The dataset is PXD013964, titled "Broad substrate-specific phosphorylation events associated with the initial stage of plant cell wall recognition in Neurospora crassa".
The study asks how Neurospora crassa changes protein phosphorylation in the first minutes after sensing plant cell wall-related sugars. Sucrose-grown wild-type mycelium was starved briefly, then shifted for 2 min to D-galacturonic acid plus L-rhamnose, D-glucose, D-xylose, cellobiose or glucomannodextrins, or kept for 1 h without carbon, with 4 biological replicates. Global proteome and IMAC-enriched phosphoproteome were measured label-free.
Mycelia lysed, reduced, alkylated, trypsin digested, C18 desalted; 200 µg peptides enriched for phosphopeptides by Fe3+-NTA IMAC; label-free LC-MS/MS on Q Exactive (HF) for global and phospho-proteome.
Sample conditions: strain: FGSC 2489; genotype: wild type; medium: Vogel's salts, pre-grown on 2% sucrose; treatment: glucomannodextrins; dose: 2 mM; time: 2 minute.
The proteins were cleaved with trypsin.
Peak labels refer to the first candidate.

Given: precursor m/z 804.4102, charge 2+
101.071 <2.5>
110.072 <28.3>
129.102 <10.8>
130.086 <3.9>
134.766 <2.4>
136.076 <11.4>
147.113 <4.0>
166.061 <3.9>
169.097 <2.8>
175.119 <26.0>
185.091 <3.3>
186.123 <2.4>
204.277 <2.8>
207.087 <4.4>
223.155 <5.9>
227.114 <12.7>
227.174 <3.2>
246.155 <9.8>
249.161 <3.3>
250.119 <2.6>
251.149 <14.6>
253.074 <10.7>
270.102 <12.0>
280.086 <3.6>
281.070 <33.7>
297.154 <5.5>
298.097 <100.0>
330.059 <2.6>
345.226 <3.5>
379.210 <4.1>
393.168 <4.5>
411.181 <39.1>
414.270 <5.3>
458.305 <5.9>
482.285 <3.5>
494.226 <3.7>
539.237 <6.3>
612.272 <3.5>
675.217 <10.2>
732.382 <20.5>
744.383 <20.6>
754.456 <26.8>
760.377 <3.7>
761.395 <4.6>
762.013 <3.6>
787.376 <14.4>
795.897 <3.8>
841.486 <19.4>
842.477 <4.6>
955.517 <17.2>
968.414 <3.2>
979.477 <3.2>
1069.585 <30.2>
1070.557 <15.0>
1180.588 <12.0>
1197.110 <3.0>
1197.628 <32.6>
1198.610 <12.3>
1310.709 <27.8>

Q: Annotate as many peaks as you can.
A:
175.119 → y_1
246.155 → y_2
345.226 → y_3
458.305 → y_4
754.456 → y_7
841.486 → y_8
955.517 → y_9
1069.585 → y_10
1197.628 → y_11
1310.709 → y_12
298.097 → b_2
411.181 → b_3
539.237 → b_4
1180.588 → y_11-NH3
280.086 → b_2-H2O
393.168 → b_3-H2O
270.102 → a_2
795.897 → prec-NH3^2
169.097 → PA internal
185.091 → SP internal
223.155 → HL-CO internal
251.149 → HL internal
297.154 → PAQ internal
379.210 → HLQ internal
101.071 → Q immonium
110.072 → H immonium

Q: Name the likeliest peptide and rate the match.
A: C(cam)HLQNNSPAQLVAR
Estimated confidence: 0.99
Alternative assignments: n/a

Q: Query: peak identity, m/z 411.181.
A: The signal at m/z 411.181 corresponds to b_3, namely the first 3 residues (CHL), charge 1+.

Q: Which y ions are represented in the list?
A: y1, y2, y3, y4, y7, y8, y9, y10, y11 and y12.

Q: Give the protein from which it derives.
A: DNA-directed RNA polymerase I subunit RPA2 (acr-2, O74633), residues 164 to 177.